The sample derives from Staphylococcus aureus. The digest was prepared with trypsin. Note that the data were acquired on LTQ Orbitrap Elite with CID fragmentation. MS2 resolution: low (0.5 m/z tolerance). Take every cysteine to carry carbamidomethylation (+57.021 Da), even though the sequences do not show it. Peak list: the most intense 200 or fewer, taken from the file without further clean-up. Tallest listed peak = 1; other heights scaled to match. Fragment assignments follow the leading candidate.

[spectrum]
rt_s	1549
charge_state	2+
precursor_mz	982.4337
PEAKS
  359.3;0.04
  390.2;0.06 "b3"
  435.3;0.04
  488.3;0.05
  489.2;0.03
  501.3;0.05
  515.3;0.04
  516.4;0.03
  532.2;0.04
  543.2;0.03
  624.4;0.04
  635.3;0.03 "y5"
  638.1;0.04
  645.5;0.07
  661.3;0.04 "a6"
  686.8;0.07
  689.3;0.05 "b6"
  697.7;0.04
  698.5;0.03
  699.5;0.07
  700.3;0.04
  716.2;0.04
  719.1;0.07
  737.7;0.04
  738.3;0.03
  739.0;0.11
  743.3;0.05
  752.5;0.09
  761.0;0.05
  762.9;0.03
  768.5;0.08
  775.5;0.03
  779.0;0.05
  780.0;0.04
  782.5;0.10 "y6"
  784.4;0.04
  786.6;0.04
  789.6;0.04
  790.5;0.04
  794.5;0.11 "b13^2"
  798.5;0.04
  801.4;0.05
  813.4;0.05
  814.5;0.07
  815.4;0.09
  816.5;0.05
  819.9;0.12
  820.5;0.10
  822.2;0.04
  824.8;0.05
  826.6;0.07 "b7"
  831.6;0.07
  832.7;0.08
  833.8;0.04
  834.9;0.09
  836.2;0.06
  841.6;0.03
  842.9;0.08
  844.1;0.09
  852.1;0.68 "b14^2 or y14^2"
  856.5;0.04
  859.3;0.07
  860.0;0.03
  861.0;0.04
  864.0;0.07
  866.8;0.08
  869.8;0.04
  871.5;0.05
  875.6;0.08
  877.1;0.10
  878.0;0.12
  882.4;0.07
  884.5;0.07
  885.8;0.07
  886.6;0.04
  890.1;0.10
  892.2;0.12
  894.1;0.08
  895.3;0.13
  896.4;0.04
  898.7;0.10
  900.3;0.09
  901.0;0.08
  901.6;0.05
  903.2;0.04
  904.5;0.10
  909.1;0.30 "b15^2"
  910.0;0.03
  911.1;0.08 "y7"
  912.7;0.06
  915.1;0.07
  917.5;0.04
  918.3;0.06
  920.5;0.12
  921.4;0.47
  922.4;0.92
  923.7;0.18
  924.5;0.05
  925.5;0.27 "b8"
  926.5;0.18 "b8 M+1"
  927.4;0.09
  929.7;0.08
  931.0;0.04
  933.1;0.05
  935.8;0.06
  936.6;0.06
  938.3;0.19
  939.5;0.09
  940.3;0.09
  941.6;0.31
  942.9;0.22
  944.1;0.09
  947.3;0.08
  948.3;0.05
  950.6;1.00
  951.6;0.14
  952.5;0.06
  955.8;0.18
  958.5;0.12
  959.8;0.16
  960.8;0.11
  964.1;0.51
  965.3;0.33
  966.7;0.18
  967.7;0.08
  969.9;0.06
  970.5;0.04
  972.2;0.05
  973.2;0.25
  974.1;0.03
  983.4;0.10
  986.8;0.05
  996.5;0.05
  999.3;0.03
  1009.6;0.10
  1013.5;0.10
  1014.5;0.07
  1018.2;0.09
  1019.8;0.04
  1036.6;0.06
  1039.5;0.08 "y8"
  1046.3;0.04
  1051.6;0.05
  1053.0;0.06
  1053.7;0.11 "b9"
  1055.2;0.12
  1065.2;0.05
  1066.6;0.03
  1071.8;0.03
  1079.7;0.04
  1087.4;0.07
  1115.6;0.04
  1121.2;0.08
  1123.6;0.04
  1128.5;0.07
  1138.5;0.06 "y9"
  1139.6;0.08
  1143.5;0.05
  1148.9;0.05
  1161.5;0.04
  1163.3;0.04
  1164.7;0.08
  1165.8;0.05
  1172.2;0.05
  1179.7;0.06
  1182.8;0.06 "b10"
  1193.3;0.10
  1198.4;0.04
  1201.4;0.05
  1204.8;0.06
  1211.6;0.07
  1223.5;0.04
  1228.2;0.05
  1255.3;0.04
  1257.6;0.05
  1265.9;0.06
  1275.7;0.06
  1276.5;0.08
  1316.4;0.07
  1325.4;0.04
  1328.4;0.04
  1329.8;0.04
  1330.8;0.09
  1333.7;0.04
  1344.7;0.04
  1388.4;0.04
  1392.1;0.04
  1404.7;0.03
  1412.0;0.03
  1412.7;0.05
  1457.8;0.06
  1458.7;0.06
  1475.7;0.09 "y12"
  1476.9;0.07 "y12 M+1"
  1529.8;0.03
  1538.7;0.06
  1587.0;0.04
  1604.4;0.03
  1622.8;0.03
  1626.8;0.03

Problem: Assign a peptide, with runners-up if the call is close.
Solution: IFEVAEHVKEM(ox)EEDNE
Probability correct: 99%